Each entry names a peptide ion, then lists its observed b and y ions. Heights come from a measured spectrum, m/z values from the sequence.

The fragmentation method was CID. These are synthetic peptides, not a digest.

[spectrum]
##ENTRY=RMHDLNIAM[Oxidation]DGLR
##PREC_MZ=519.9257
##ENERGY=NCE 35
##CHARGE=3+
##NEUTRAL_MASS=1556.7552
173.116; 1 (y3++) / 175.119; 10 (y1) / 213.108; 3 (b3++) / 230.629; 1 (y4++) / 270.621; 16 (b4++) / 288.149; 5 (b2) /
288.203; 5 (y2) / 304.147; 6 (y5++) / 327.163; 23 (b5++) / 339.666; 15 (y6++) / 345.224; 19 (y3) / 384.185; 77 (b6++) /
396.208; 13 (y7++) / 425.208; 12 (b3) / 440.727; 91 (b7++) / 460.251; 29 (y4) / 476.245; 56 (b8++) / 540.235; 27 (b4) /
549.763; 18 (b9++) / 567.285; 4 (y10++) / 607.276; 71 (b10++) / 607.287; 71 (y5) / 635.787; 6 (b11++) / 635.814; 6 (y11++) /
653.319; 20 (b5) / 678.324; 100 (y6) / 692.329; 7 (b12++) / 701.334; 2 (y12++) / 767.362; 24 (b6) / 791.408; 20 (y7) /
880.446; 8 (b7) / 905.451; 16 (y8) / 951.483; 1 (b8) / 1018.535; 1 (y9)

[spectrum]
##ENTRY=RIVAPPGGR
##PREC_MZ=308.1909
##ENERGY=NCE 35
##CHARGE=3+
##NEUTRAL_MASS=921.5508
145.085; 1 (y3++) / 175.119; 2 (y1) / 185.134; 1 (b3++) / 193.611; 2 (y4++) / 220.653; 3 (b4++) / 232.140; 1 (y2) /
242.137; 63 (y5++) / 269.179; 25 (b5++) / 277.656; 4 (y6++) / 289.162; 8 (y3) / 317.705; 6 (b6++) / 327.190; 1 (y7++) /
346.216; 1 (b7++) / 369.261; 7 (b3) / 386.215; 91 (y4) / 440.298; 100 (b4) / 483.267; 7 (y5) / 537.351; 4 (b5) /
554.305; 1 (y6)

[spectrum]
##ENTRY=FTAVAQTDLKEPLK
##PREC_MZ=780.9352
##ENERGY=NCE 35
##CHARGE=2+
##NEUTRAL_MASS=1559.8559
249.123; 3 (b2) / 260.197; 3 (y2) / 320.160; 10 (b3) / 357.250; 39 (y3) / 419.229; 11 (b4) / 472.277; 7 (y8++) /
486.292; 20 (y4) / 490.266; 7 (b5) / 536.306; 3 (y9++) / 538.293; 1 (b10++) / 571.824; 11 (y10++) / 602.814; 2 (b11++) /
614.387; 16 (y5) / 618.325; 7 (b6) / 621.359; 35 (y11++) / 651.340; 2 (b12++) / 656.877; 65 (y12++) / 707.401; 22 (y13++) /
707.882; 22 (b13++) / 719.372; 5 (b7) / 727.471; 31 (y6) / 834.399; 9 (b8) / 842.498; 27 (y7) / 943.546; 56 (y8) /
947.483; 10 (b9) / 1071.604; 50 (y9) / 1075.578; 8 (b10) / 1142.642; 100 (y10) / 1204.621; 47 (b11) / 1241.710; 11 (y11) /
1301.674; 1 (b12) / 1312.747; 10 (y12) / 1413.795; 1 (y13) / 1414.758; 13 (b13)

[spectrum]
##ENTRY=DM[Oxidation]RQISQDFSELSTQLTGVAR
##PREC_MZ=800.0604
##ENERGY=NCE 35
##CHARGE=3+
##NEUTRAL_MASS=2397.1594
246.156; 11 (y2) / 252.150; 1 (y5++) / 263.070; 1 (b2) / 274.118; 1 (b4++) / 345.224; 7 (y3) / 374.176; 2 (b6++) /
402.246; 36 (y4) / 419.171; 2 (b3) / 423.246; 2 (y8++) / 438.206; 2 (b7++) / 503.294; 29 (y5) / 523.304; 5 (y10++) /
547.229; 2 (b4) / 569.253; 11 (b9++) / 612.769; 5 (b10++) / 616.378; 24 (y6) / 631.341; 5 (y12++) / 660.313; 11 (b5) /
677.291; 23 (b11++) / 704.875; 11 (y13++) / 733.833; 58 (b12++) / 744.436; 20 (y7) / 747.345; 12 (b6) / 762.389; 36 (y14++) /
777.349; 39 (b13++) / 826.418; 5 (y15++) / 827.872; 8 (b14++) / 845.484; 18 (y8) / 875.404; 9 (b7) / 891.902; 21 (b15++) /
926.476; 8 (y17++) / 932.516; 30 (y9) / 948.444; 50 (b16++) / 990.431; 38 (b8) / 990.505; 38 (y18++) / 998.968; 99 (b17++) /
1027.478; 22 (b18++) / 1045.600; 9 (y10) / 1068.556; 25 (y19++) / 1077.013; 100 (b19++) / 1112.531; 32 (b20++) / 1137.499; 5 (b9) /
1174.643; 3 (y11) / 1224.531; 3 (b10) / 1261.675; 1 (y12) / 1353.574; 2 (b11) / 1408.743; 1 (y13) / 1466.658; 3 (b12) /
1523.770; 1 (y14) / 1553.690; 1 (b13) / 1651.829; 1 (y15) / 1654.738; 1 (b14) / 1782.796; 1 (b15)

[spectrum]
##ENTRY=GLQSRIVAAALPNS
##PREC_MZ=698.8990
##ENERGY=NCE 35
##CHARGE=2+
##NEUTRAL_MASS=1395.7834
220.093; 2 (y2) / 299.171; 6 (b3) / 317.146; 62 (y3) / 386.203; 1 (b4) / 413.251; 3 (b8++) / 430.230; 100 (y4) /
448.769; 1 (b9++) / 484.288; 4 (b10++) / 501.267; 13 (y5) / 506.301; 1 (y10++) / 540.830; 6 (b11++) / 542.305; 2 (b5) /
572.304; 12 (y6) / 589.356; 2 (b12++) / 643.341; 12 (y7) / 646.378; 17 (b13++) / 655.389; 4 (b6) / 670.388; 1 (y13++) /
742.409; 2 (y8) / 754.457; 16 (b7) / 825.494; 18 (b8) / 855.493; 1 (y9) / 896.531; 34 (b9) / 967.568; 95 (b10) /
1011.595; 1 (y10) / 1080.652; 96 (b11) / 1098.627; 1 (y11) / 1177.705; 1 (b12)

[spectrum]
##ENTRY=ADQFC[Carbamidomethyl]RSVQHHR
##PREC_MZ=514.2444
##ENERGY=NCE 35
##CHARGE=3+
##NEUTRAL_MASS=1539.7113
175.119; 9 (y1) / 187.071; 9 (b2) / 225.122; 4 (y3++) / 289.151; 3 (y4++) / 312.178; 16 (y2) / 315.130; 9 (b3) /
382.202; 6 (y6++) / 389.669; 4 (b6++) / 433.185; 5 (b7++) / 449.237; 34 (y3) / 460.252; 20 (y7++) / 462.198; 8 (b4) /
482.719; 13 (b8++) / 540.267; 42 (y8++) / 546.748; 1 (b9++) / 577.295; 53 (y4) / 613.802; 100 (y9++) / 615.278; 24 (b10++) /
622.229; 6 (b5) / 676.364; 9 (y5) / 677.831; 53 (y10++) / 683.807; 39 (b11++) / 735.344; 20 (y11++) / 763.396; 3 (y6) /
778.330; 4 (b6) / 865.362; 3 (b7) / 964.431; 6 (b8) / 1092.489; 2 (b9) / 1229.548; 3 (b10)

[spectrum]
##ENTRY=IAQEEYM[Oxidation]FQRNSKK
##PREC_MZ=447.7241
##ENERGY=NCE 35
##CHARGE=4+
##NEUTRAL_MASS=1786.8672
138.108; 1 (y2++) / 147.113; 6 (y1) / 159.432; 1 (y4+++) / 185.128; 41 (b2) / 211.466; 1 (y5+++) / 275.208; 2 (y2) /
303.175; 5 (y7+++) / 313.187; 14 (b3) / 316.696; 9 (y5++) / 352.187; 15 (y8+++) / 362.240; 2 (y3) / 380.725; 20 (y6++) /
406.541; 63 (y9+++) / 442.230; 19 (b4) / 454.259; 14 (y7++) / 476.283; 4 (y4) / 492.570; 23 (y11+++) / 527.777; 100 (y8++) /
547.928; 48 (b13+++) / 571.272; 41 (b5) / 609.308; 42 (y9++) / 632.384; 2 (y5) / 656.803; 1 (b10++) / 673.830; 23 (y10++) /
734.336; 11 (b6) / 738.351; 68 (y11++) / 757.341; 2 (b12++) / 802.380; 1 (y12++) / 821.388; 1 (b13++) / 881.371; 2 (b7) /
1312.599; 1 (b10)

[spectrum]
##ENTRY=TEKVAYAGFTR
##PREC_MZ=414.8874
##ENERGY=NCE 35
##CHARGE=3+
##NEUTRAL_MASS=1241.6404
175.119; 2 (y1) / 180.100; 1 (b3++) / 212.121; 6 (y3++) / 229.634; 1 (b4++) / 231.098; 15 (b2) / 240.632; 12 (y4++) /
265.153; 1 (b5++) / 276.150; 42 (y5++) / 276.167; 42 (y2) / 346.684; 20 (b6++) / 357.682; 9 (y6++) / 382.203; 40 (b7++) /
393.201; 3 (y7++) / 410.714; 1 (b8++) / 423.235; 25 (y3) / 442.735; 1 (y8++) / 458.261; 1 (b4) / 480.257; 100 (y4) /
484.248; 4 (b9++) / 506.782; 17 (y9++) / 529.298; 8 (b5) / 534.772; 2 (b10++) / 551.294; 25 (y5) / 571.304; 5 (y10++) /
692.361; 19 (b6) / 714.357; 1 (y6) / 763.398; 9 (b7) / 785.394; 1 (y7) / 820.420; 3 (b8) / 884.462; 1 (y8) /
967.488; 1 (b9)

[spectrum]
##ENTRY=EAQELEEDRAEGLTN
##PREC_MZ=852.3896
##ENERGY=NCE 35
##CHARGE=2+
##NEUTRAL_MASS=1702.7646
329.146; 2 (b3) / 347.193; 3 (y3) / 404.214; 13 (y4) / 438.215; 1 (y8++) / 458.188; 2 (b4) / 533.257; 8 (y5) /
550.746; 1 (b9++) / 571.272; 6 (b5) / 586.265; 2 (b10++) / 604.294; 7 (y6) / 623.799; 1 (y11++) / 650.786; 4 (b11++) /
679.297; 12 (b12++) / 700.315; 6 (b6) / 735.839; 43 (b13++) / 752.350; 7 (y13++) / 760.395; 8 (y7) / 786.363; 100 (b14++) /
787.868; 2 (y14++) / 829.357; 4 (b7) / 875.422; 8 (y8) / 944.384; 6 (b8) / 1004.464; 15 (y9) / 1100.485; 16 (b9) /
1133.507; 18 (y10) / 1171.523; 24 (b10) / 1246.591; 8 (y11) / 1300.565; 67 (b11) / 1357.587; 11 (b12) / 1375.634; 4 (y12) /
1470.671; 63 (b13) / 1503.692; 1 (y13) / 1571.718; 2 (b14)

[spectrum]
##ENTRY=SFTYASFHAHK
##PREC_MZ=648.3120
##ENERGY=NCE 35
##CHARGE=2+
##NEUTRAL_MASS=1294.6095
235.108; 5 (b2) / 284.172; 4 (y2) / 320.172; 1 (y5++) / 336.155; 8 (b3) / 355.209; 6 (y3) / 363.688; 1 (y6++) /
399.206; 2 (y7++) / 480.738; 20 (y8++) / 492.268; 9 (y4) / 499.219; 1 (b4) / 531.262; 52 (y9++) / 570.256; 3 (b5) /
575.259; 7 (b10++) / 604.796; 6 (y10++) / 639.336; 100 (y5) / 657.288; 2 (b6) / 726.368; 36 (y6) / 797.405; 38 (y7) /
804.356; 1 (b7) / 941.415; 10 (b8) / 960.469; 23 (y8) / 1012.452; 13 (b9) / 1061.516; 18 (y9) / 1149.511; 14 (b10) /
1208.585; 1 (y10)

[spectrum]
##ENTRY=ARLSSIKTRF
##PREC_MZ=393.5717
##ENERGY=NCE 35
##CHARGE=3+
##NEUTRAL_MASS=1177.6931
114.576; 1 (b2++) / 161.597; 1 (y2++) / 166.086; 2 (y1) / 171.118; 1 (b3++) / 212.121; 1 (y3++) / 214.634; 1 (b4++) /
228.146; 3 (b2) / 258.150; 5 (b5++) / 276.169; 22 (y4++) / 314.692; 1 (b6++) / 322.187; 5 (y2) / 332.711; 20 (y5++) /
341.230; 3 (b3) / 376.227; 13 (y6++) / 419.743; 1 (y7++) / 423.235; 100 (y3) / 428.262; 6 (b4) / 429.264; 3 (b8++) /
476.285; 9 (y8++) / 507.314; 7 (b9++) / 515.294; 64 (b5) / 551.330; 73 (y4) / 554.335; 1 (y9++) / 628.378; 50 (b6) /
664.414; 3 (y5) / 751.446; 1 (y6) / 756.473; 1 (b7) / 838.478; 1 (y7) / 857.520; 1 (b8) / 951.562; 1 (y8)

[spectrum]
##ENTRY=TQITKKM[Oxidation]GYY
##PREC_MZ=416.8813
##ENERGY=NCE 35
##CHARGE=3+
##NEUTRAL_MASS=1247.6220
182.081; 4 (y1) / 230.114; 13 (b2) / 286.674; 1 (b5++) / 339.152; 1 (y5++) / 343.198; 1 (b3) / 345.145; 1 (y2) /
350.721; 1 (b6++) / 403.199; 1 (y6++) / 444.245; 1 (b4) / 452.750; 1 (b8++) / 453.723; 6 (y7++) / 510.265; 100 (y8++) /
534.281; 11 (b9++) / 549.201; 1 (y4) / 572.340; 1 (b5) / 574.294; 6 (y9++) / 677.296; 1 (y5) / 700.435; 1 (b6) /
805.391; 1 (y6) / 906.439; 1 (y7)

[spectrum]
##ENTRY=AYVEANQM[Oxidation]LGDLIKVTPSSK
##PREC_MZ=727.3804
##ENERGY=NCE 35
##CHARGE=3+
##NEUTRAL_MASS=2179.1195
209.618; 1 (y4++) / 235.108; 11 (b2) / 260.142; 1 (y5++) / 321.177; 1 (y3) / 334.176; 8 (b3) / 373.724; 3 (y7++) /
418.230; 4 (y4) / 430.266; 3 (y8++) / 463.219; 7 (b4) / 486.808; 5 (y9++) / 519.277; 3 (y5) / 534.256; 6 (b5) /
544.322; 3 (y10++) / 572.832; 16 (y11++) / 618.346; 3 (y6) / 629.374; 12 (y12++) / 648.299; 3 (b6) / 702.892; 19 (y13++) /
746.441; 2 (y7) / 766.921; 13 (y14++) / 776.357; 2 (b7) / 781.898; 2 (b14++) / 823.943; 51 (y15++) / 859.461; 70 (y16++) /
859.525; 70 (y8) / 881.956; 1 (b16++) / 923.983; 100 (y17++) / 930.482; 1 (b17++) / 972.609; 1 (y9) / 973.517; 59 (y18++) /
973.998; 59 (b18++) / 1017.514; 1 (b19++) / 1036.477; 2 (b9) / 1055.048; 1 (y19++) / 1087.636; 1 (y10) / 1093.498; 1 (b10) /
1144.657; 1 (y11) / 1208.525; 1 (b11) / 1257.741; 1 (y12) / 1404.777; 1 (y13) / 1434.693; 1 (b13)